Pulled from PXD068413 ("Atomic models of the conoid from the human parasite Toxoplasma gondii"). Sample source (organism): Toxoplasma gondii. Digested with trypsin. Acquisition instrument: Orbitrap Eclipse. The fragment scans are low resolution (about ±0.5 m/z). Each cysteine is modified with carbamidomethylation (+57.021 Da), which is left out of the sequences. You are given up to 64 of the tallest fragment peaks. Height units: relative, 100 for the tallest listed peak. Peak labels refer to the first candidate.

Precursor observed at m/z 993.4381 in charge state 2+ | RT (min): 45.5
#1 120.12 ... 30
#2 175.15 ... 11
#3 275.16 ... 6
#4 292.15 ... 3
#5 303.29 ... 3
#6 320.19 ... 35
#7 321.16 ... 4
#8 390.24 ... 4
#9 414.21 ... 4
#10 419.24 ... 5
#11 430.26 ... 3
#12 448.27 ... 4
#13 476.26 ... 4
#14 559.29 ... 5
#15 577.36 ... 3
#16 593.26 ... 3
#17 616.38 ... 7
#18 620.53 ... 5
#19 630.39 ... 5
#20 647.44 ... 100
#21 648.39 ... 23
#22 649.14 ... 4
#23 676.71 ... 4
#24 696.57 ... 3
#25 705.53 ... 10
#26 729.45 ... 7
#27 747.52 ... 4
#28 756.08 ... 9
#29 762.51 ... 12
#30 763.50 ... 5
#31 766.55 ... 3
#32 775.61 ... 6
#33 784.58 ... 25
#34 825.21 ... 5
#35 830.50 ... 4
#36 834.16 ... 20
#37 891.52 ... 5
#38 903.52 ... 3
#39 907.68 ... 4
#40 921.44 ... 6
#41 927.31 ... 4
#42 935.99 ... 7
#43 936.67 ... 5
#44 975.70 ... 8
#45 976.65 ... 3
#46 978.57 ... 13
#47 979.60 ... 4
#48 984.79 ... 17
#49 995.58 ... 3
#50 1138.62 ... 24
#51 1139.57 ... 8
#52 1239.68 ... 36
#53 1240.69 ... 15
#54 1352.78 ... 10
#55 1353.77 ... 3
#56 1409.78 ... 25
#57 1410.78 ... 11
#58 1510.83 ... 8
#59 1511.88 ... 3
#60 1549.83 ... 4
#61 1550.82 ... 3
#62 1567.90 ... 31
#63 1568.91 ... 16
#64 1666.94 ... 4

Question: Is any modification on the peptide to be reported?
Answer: None to report.

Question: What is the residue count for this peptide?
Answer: A total of 18 residues.

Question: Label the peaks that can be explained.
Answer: 647.44 y5, 1239.68 y10, 320.19 b3, 1567.90 y14, 120.12 immonium F, 1409.78 y12, 784.58 y14²⁺, 1138.62 y9, 648.39 y5 M+1, 834.16 y15²⁺, 984.79 precursor-H2O²⁺, 1568.91 y14 M+1, 1240.69 y10 M+1, 978.57 y8, 762.51 y6, 1410.78 y12 M+1, 175.15 y1, 705.53 y12²⁺, 1352.78 y11, 756.08 y13²⁺, 1510.83 y13, 1139.57 y9 M+1, 935.99 y17²⁺, 616.38 b7-H2O, 729.45 b8-H2O, 620.53 y10²⁺, 763.50 y6 M+1, 891.52 y7, 630.39 y5-NH3, 559.29 b6-H2O, 419.24 b4, 1549.83 y14-H2O, 1666.94 y15, 390.24 y3, 907.68 y16²⁺, 476.26 b5, 448.27 a5, 979.60 y8 M+1, 830.50 b9-H2O, 747.52 b8, 577.36 b6, 1353.77 y11 M+1, 1511.88 y13 M+1, 292.15 a3

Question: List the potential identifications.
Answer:
  DGFVGTGLTCSEDPCSKR (confidence 0.99)

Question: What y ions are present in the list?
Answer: y1, y3, y5, y6, y7, y8, y9, y10, y11, y12, y13, y14, y15, y16 and y17.

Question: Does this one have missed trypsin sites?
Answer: n = 1; after K17.